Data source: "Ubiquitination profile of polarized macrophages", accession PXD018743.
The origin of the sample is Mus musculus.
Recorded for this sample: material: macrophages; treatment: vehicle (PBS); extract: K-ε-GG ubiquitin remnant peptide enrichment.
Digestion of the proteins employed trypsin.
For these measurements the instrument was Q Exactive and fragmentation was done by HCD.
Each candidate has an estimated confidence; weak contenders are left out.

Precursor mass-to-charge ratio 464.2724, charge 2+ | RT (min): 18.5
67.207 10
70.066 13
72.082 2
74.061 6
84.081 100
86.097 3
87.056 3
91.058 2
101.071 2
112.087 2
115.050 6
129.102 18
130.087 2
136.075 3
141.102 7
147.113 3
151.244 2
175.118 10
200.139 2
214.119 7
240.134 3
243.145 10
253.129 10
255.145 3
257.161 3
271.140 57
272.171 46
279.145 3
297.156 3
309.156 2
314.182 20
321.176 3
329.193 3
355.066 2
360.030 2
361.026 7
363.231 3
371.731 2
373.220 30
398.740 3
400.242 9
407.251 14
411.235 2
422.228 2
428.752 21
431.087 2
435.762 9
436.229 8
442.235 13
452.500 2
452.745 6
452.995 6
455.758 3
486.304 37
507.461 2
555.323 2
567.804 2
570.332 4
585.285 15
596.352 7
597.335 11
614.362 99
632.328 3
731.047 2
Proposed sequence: AK[GG]QLTPR (99%)
Theoretical neutral mass: 926.5298 Da | Bond coverage: 6 of 6 | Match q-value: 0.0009 | From protein: Fermitin family homolog 3 (Fermt3, Q8K1B8) | Location: 515-521
Labelled peaks: 175.118 y1+, 272.171 y2+, 373.220 y3+, 486.304 y4+, 614.362 y5+, 428.752 y6++, 314.182 b2+, 442.235 b3+, 555.323 b4+, 255.145 y2-NH3+, 596.352 y5-H2O+, 597.335 y5-NH3+, 297.156 b2-NH3+, 455.758 prec-NH3++, 70.066 imm(P), 74.061 imm(T), 86.097 imm(L/I), 101.071 imm(Q), 112.087 imm(R-NH3)